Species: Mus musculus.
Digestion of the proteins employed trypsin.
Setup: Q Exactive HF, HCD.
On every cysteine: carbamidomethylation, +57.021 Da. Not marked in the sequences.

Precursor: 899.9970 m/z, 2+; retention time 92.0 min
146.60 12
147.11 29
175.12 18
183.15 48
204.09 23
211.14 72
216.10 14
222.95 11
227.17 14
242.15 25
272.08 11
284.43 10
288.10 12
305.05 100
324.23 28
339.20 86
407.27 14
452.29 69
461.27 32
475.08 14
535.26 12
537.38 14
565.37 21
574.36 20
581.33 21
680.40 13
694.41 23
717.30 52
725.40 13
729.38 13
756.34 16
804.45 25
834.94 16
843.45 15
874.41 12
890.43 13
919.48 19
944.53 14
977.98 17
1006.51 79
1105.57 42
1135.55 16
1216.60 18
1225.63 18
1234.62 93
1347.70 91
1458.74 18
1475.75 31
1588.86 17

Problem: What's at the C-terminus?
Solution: K = lysine.

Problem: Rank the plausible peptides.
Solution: LPLQIEVSDTELSQVK (99%)

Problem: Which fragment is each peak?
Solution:
  1234.62 y11
  1347.70 y12
  339.20 PLQ internal
  1006.51 y9
  211.14 b2
  452.29 b4
  183.15 a2
  1105.57 y10
  461.27 y4
  1475.75 y13
  147.11 y1
  324.23 b3
  242.15 LQ internal
  804.45 y7
  694.41 b6
  581.33 PLQIE internal
  565.37 b5
  574.36 y5
  919.48 y8
  1225.63 b11
  1458.74 y13-NH3
  1216.60 y11-H2O
  1588.86 y14
  834.94 y15-NH3^2+
  843.45 y15^2+
  537.38 a5
  216.10 SQ internal
  680.40 PLQIEV internal
  729.38 y13-H2O^2+